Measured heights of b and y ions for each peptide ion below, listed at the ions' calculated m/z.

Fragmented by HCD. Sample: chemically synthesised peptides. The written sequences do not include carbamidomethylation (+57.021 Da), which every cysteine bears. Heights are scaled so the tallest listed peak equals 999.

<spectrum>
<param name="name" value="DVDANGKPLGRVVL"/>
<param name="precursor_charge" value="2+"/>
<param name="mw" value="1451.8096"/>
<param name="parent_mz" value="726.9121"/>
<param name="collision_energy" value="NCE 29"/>
<m_z>215.103 231.170 330.130 377.253 401.167 469.811 486.340 515.210 526.832 543.361 572.231 611.831 619.864 656.445 661.365 669.399 700.326 753.498 881.593 910.463 938.615 1052.657 1123.695 1238.722</m_z>
<intensity>120 20 230 10 100 10 10 40 60 70 70 90 160 30 160 80 20 999 50 10 130 90 20 30</intensity>
<label>"b2+" "y2+" "b3+" "y7++" "b4+" "y9++" "y4+" "b5+" "y10++" "y5+" "b6+" "b12++" "y12++" "y6+" "b13++" "y13++" "b7+" "y7+" "y8+" "b9+" "y9+" "y10+" "y11+" "y12+"</label>
</spectrum>

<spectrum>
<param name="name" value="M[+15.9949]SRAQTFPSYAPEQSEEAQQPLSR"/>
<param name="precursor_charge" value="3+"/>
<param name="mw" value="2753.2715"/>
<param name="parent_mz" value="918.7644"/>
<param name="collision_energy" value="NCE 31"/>
<m_z>175.119 262.151 375.235 419.697 468.224 472.288 511.740 590.271 600.346 628.790 691.319 728.405 741.838 749.860 799.442 838.388 910.427 928.485 1022.472 1057.527 1144.559 1185.536 1190.529 1256.573 1272.618 1401.661 1482.668 1498.713</m_z>
<intensity>120 180 50 60 50 999 50 70 300 40 180 240 80 160 320 659 80 280 160 240 420 130 30 579 130 110 60 559</intensity>
<label>"y1+" "y2+" "y3+" "b7++" "b8++" "y4+" "b9++" "b5+" "y5+" "b11++" "b6+" "y6+" "b13++" "y13++" "y7+" "b7+" "y16++" "y8+" "b9+" "y9+" "y10+" "b10+" "b21++" "b11+" "y11+" "y12+" "b13+" "y13+"</label>
</spectrum>

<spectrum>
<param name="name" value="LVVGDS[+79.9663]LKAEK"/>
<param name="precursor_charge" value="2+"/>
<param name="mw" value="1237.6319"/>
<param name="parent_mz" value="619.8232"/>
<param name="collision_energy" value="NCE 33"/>
<m_z>147.113 213.160 276.155 312.228 347.193 464.213 475.287 513.747 563.281 588.372 755.370 927.418 1026.487</m_z>
<intensity>160 999 50 30 200 140 200 310 60 170 90 380 430</intensity>
<label>"y1+" "b2+" "y2+" "b3+" "y3+" "y8++" "y4+" "y9++" "y10++" "y5+" "y6+" "y8+" "y9+"</label>
</spectrum>

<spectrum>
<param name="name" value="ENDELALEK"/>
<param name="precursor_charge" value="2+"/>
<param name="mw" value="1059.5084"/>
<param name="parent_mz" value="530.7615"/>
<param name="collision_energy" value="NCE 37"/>
<m_z>147.113 244.093 276.155 359.120 389.239 460.277 573.361 702.403 817.430 931.473</m_z>
<intensity>539 50 669 70 619 999 500 140 170 30</intensity>
<label>"y1+" "b2+" "y2+" "b3+" "y3+" "y4+" "y5+" "y6+" "y7+" "y8+"</label>
</spectrum>

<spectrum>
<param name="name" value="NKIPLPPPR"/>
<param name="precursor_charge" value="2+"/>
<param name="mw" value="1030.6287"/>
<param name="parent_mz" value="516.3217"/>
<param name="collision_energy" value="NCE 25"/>
<m_z>175.119 243.145 338.711 356.229 395.253 466.277 566.366 676.414 789.498</m_z>
<intensity>10 260 20 539 20 60 30 999 120</intensity>
<label>"y1+" "b2+" "y6++" "b3+" "y7++" "y4+" "b5+" "y6+" "y7+"</label>
</spectrum>

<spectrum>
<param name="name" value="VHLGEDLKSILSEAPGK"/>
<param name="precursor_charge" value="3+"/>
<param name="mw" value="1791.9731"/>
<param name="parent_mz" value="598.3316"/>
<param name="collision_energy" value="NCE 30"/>
<m_z>147.113 204.134 301.187 351.195 372.224 446.748 490.264 501.267 515.301 546.806 588.299 603.348 629.356 646.864 701.383 711.385 746.904 814.467 892.489 901.499 979.521 1092.605</m_z>
<intensity>80 70 889 50 240 220 340 170 40 160 999 80 20 30 969 30 20 190 180 180 460 200</intensity>
<label>"y1+" "y2+" "y3+" "y7++" "y4+" "b8++" "b9++" "y5+" "y10++" "b10++" "y6+" "b11++" "y12++" "b12++" "y7+" "b13++" "b14++" "y8+" "b8+" "y9+" "b9+" "b10+"</label>
</spectrum>